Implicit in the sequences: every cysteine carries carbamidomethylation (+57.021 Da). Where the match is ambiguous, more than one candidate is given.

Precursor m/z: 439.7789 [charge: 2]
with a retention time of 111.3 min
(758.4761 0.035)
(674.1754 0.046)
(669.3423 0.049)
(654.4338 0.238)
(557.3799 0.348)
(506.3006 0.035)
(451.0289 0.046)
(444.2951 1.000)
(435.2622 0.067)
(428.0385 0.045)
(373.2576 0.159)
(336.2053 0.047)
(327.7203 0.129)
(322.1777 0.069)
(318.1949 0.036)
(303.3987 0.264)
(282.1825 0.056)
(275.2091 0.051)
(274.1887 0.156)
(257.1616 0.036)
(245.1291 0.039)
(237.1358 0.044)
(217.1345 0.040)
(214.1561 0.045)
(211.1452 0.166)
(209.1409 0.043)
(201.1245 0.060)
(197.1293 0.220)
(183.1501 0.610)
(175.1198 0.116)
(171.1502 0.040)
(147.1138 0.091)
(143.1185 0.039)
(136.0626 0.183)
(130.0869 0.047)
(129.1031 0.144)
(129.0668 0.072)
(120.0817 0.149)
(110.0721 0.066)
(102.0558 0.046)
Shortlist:
1. (pyro)-QIPIAVVR, firm, 99%
Formula: C41H71N11O10
Calculated mass: 877.5385 Da
Error: +5.4 ppm
Matched intensity: 66%
From protein: Luciferin 4-monooxygenase (pdgy, Q9VXZ8)
Protein positions: 199-206
Observed mass: 877.543 Da
Identified fragments:
175.1198,y1
183.1501,internal IP-CO
197.1293,a2
211.1452,internal IP
257.1616,y2-NH3
274.1887,y2
282.1825,internal PIA
322.1777,b3
327.7203,y6++
373.2576,y3
435.2622,b4
444.2951,y4
506.3006,b5
557.3799,y5
654.4338,y6

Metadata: organism=Drosophila melanogaster. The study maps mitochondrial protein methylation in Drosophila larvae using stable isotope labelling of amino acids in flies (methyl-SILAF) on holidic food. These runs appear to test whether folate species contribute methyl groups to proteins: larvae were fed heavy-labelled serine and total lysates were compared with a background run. Cleaved with trypsin. Fragmentation technique: HCD.